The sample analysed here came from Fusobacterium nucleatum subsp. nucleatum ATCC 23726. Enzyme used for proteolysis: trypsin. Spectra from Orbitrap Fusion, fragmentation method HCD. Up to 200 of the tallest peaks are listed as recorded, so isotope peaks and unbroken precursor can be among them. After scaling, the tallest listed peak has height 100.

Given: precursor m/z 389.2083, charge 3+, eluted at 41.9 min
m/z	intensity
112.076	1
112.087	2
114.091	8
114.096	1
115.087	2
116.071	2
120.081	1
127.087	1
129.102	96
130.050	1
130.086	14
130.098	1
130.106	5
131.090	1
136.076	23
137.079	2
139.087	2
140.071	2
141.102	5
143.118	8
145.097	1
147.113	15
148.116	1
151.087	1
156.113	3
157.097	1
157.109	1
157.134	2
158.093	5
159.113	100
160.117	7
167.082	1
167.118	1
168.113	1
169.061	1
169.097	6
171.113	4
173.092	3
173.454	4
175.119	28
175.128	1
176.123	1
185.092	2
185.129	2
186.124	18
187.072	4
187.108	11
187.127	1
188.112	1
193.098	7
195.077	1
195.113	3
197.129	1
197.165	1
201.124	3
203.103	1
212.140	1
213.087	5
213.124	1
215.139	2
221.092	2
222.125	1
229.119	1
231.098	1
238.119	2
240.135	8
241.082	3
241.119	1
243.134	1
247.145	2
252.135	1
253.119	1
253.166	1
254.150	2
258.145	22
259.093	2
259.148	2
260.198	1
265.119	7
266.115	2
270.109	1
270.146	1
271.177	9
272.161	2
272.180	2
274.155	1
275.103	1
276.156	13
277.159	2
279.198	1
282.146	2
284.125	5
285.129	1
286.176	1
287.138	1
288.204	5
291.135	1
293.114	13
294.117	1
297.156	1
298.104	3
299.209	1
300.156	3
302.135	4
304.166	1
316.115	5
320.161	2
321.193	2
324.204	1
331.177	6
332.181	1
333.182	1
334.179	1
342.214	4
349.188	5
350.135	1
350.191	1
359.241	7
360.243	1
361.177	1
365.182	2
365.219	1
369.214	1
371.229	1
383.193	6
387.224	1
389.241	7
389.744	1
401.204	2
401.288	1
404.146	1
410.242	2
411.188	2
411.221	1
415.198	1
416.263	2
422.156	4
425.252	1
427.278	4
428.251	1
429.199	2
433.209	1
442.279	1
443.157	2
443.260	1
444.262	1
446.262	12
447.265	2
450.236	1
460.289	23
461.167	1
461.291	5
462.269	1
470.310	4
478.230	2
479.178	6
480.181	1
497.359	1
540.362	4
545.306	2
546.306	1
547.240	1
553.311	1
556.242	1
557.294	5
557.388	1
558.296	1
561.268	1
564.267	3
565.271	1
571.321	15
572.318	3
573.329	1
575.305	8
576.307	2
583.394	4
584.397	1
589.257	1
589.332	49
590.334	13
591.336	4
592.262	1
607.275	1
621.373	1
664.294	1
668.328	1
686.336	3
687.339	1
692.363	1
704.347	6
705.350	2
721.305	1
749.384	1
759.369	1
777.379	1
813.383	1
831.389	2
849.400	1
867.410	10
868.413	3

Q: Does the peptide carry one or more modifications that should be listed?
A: None to report.

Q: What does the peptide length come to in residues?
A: The peptide is 10 residues long.

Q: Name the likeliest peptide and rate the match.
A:
- LGKYEEGIEK (85%)
- LGKYEEAVEK (10%)

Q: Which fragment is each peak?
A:
ion	m/z
y1-H2O	129.102
y1-NH3	130.086
y1-NH3 isotope	131.090
imm(Y)	136.076
imm(Y) isotope	137.079
b3-H2O 2+	141.102
a2	143.118
y1	147.113
y1 isotope	148.116
b2	171.113
y2-H2O	258.145
y2-H2O isotope	259.148
y2	276.156
y2 isotope	277.159
int. EGI-H2O	282.146
int. EEG-H2O	298.104
b3	299.209
int. EGI	300.156
int. EEG	316.115
int. GKY	349.188
int. GKY isotope	350.191
y3-H2O	371.229
int. YEE-H2O	404.146
int. YEE	422.156
y4-H2O	428.251
int. EEGI	429.199
b4-H2O	444.262
y4	446.262
y4 isotope	447.265
b4	462.269
int. GKYE	478.230
int. YEEG	479.178
int. YEEG isotope	480.181
y5-H2O	557.294
y5-H2O isotope	558.296
y5	575.305
y5 isotope	576.307
y6-H2O	686.336
y6-H2O isotope	687.339
y6	704.347
y6 isotope	705.350
a7	749.384
b7-H2O	759.369
b7	777.379
y7-H2O	849.400
y7	867.410
y7 isotope	868.413

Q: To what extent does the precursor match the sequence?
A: With a calculated m/z of 389.2082, the error comes to +0.4 ppm.

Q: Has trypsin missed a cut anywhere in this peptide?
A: Cleavage did not occur after K3; the total is 1.

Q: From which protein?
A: Tetratricopeptide repeat protein (HMPREF0397_0477, D5RB92), residues 576 to 585.